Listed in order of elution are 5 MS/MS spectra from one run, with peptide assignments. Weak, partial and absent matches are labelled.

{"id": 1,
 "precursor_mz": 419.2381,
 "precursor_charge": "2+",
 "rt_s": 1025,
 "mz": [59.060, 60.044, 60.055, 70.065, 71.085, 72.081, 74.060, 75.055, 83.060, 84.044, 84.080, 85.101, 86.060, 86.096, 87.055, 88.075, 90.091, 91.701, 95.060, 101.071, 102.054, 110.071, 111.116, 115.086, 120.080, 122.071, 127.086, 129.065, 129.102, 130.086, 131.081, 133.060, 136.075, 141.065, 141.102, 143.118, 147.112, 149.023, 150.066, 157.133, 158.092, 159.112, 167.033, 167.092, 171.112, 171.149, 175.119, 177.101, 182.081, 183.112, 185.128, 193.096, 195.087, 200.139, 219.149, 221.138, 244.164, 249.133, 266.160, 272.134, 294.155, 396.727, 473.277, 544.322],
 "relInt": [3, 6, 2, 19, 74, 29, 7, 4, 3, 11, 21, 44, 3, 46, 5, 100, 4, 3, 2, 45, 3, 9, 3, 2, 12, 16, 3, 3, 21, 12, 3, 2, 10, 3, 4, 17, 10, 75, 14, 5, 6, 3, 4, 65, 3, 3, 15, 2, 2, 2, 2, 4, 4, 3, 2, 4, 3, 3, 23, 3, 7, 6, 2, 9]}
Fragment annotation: no ion series assigned
Peptide call: unidentified

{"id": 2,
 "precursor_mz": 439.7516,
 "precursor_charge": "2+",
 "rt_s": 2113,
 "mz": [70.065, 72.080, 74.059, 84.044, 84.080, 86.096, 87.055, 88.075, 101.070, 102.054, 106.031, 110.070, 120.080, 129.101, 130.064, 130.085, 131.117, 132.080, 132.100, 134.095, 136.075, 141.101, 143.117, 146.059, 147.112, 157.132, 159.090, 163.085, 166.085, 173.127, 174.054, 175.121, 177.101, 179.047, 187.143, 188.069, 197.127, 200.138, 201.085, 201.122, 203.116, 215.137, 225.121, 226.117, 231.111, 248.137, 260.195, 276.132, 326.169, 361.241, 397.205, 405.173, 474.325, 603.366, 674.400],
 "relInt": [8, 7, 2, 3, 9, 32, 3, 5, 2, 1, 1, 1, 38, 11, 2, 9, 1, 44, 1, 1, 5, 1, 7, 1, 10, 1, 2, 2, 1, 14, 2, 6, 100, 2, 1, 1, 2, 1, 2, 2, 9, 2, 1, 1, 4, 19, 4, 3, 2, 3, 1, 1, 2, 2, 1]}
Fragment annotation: y1 (147.112); y2 (260.195); y3 (361.241); y4 (474.325); y5 (603.366); y6 (674.400); b2 (276.132); b3 (405.173); y1-H2O (129.101); y1-NH3 (130.085); a1 (177.101); a2 (248.137); internal-LT-CO (187.143); internal-LT-H2O (197.127); internal-AE (201.085); internal-LT (215.137); immonium T (74.059); immonium E-H2O (84.044); immonium K-NH3 (84.080); immonium L/I (86.096); immonium E (102.054); immonium F (120.080)
Peptide call: (cam)-FAELTLK
Reliability: favoured
Other contenders: none found

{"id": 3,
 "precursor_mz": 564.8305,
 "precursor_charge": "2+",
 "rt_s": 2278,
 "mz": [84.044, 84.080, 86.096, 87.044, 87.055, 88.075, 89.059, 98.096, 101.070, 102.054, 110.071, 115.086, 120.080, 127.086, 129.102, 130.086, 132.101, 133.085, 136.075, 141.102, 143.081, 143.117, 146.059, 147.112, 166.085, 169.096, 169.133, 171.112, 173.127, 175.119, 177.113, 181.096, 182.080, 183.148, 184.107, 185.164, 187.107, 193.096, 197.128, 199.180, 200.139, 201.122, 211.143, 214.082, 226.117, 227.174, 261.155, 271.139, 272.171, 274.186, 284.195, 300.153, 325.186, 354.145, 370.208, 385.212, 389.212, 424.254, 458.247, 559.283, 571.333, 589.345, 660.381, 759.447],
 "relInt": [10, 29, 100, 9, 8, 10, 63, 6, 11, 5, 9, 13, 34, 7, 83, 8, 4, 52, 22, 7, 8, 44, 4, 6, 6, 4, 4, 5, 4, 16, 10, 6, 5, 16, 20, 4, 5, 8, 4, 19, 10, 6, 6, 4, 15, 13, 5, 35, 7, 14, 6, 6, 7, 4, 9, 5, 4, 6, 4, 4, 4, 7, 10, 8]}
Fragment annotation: y1 (175.119); y5 (589.345); y6 (660.381); y7 (759.447); b2 (271.139); b3 (370.208); a1 (129.102); internal-APG (226.117); internal-VAPG (325.186); immonium L/I (86.096); immonium N (87.055); immonium F (120.080)
Peptide call: (cam)-VNVVAPGFIR
Reliability: favoured
Other contenders: none found

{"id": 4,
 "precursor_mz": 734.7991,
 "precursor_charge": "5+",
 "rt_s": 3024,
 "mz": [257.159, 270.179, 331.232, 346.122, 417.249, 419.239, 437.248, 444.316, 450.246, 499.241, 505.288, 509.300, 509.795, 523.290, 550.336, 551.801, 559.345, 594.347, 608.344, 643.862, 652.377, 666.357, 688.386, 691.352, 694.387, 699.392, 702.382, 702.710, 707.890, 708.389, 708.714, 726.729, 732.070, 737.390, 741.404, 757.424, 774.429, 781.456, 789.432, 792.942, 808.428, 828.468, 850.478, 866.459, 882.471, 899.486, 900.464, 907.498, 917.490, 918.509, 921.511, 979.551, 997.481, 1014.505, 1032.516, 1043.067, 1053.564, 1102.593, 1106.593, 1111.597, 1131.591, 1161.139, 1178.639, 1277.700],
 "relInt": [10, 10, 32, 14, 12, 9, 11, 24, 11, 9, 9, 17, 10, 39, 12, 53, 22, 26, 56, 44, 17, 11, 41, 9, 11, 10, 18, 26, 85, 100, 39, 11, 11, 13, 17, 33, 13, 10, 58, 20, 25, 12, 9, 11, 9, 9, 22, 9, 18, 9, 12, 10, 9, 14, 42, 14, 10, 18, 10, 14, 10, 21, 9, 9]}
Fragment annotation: y3 (331.232); y4 (444.316); y5 (559.345); y6 (688.386); y7 (789.432); y8 (917.490); y9 (1032.516); y10 (1131.591); y34^3 (1111.597); b4 (437.248); b5 (550.336); y8-H2O (899.486); y8-NH3 (900.464); y8-H2O^2 (450.246); y9-H2O (1014.505); b4-H2O (419.239); internal-VIG (270.179); internal-TED (346.122)
Peptide call: HVTVIGGGLM(cam)GAGIAQVAAATGHTVVLVDQTEDILAK
Reliability: outside chance
Other contenders: HVTVIGGGLMGAGIAQVAAATGH(cam)TVVLVDQTEDILAK - outside chance
The peaks do not settle the modification site.

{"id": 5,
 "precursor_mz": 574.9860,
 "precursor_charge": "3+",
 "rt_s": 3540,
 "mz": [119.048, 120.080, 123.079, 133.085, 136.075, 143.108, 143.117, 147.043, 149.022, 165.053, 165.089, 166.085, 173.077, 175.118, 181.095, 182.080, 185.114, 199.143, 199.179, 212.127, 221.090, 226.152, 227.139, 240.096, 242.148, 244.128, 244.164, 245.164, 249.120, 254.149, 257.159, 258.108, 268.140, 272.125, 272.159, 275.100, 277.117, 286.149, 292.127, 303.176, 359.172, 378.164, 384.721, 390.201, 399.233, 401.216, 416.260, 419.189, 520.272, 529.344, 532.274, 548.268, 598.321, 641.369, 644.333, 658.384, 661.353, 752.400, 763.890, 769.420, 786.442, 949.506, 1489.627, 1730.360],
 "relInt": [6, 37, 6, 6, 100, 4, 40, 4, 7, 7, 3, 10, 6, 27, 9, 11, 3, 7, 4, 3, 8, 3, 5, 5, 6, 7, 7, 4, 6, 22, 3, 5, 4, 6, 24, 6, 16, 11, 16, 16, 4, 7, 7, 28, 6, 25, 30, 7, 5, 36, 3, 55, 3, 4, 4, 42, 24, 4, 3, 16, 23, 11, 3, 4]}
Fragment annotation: y1 (175.118); y2 (303.176); y3 (416.260); y4 (529.344); y5 (658.384); y6 (786.442); y7 (949.506); b2 (272.159); b4 (548.268); b5 (661.353); y2-NH3 (286.149); y3-NH3 (399.233); y6-NH3 (769.420); y6-H2O^2 (384.721); b2-H2O (254.149); b3-H2O (401.216); a1 (143.117); a2 (244.164); a4 (520.272); internal-QE-H2O (240.096); internal-LQ (242.148); internal-TF (249.120); internal-QE (258.108); internal-FE (277.117); internal-YQ (292.127); internal-TFE (378.164); internal-FEL (390.201); immonium F (120.080); immonium Y (136.075)
Peptide call: (cam)-ITFELIYQELLQR
Reliability: favoured
Other contenders: none found

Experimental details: Proteolytic enzyme: trypsin. Acquired with HCD fragmentation.